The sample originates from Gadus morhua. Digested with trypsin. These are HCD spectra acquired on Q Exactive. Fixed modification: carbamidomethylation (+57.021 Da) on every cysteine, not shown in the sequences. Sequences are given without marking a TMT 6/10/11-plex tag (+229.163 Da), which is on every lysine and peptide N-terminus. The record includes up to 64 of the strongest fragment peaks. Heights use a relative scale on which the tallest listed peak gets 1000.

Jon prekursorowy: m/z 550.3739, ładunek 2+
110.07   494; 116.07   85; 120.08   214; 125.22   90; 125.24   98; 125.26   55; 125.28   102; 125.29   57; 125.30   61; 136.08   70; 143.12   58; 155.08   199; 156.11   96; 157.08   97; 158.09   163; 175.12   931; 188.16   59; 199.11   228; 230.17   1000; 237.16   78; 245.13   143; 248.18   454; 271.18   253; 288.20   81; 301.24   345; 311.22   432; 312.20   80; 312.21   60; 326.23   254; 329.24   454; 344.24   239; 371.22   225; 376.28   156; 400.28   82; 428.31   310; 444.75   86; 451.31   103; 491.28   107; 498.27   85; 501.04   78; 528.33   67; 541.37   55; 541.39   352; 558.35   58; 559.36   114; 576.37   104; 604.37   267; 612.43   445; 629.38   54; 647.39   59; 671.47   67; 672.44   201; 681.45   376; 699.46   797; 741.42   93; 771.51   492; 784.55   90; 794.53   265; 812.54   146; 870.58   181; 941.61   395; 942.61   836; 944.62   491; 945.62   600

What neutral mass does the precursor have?
A neutral mass of 1098.733 Da follows from (m/z − 1.00728) × 2.

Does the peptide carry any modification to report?
No.

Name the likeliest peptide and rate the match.
VVLASILR, probability 99%

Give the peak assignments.
175.12 is y1, 288.20 is y2, 559.36 is y5, 672.44 is y6, 771.51 is y7, 329.24 is b1, 428.31 is b2, 541.39 is b3, 612.43 is b4, 699.46 is b5, 812.54 is b6, 158.09 is y1-17, 271.18 is y2-17, 681.45 is b5-18, 794.53 is b6-18, 301.24 is a1, 671.47 is a5, 784.55 is a6, 541.37 is precursor-18^2+, 230.17 is tag ion

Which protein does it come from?
aromatase (LOC115542291, A0A8C4ZLN8), residues 486 to 493; it is shared, with other genes numbering 1.

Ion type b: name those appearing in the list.
b1, b2, b3, b4, b5 and b6.

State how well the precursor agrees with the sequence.
Calculated m/z: 550.3737; error: +0.4 ppm.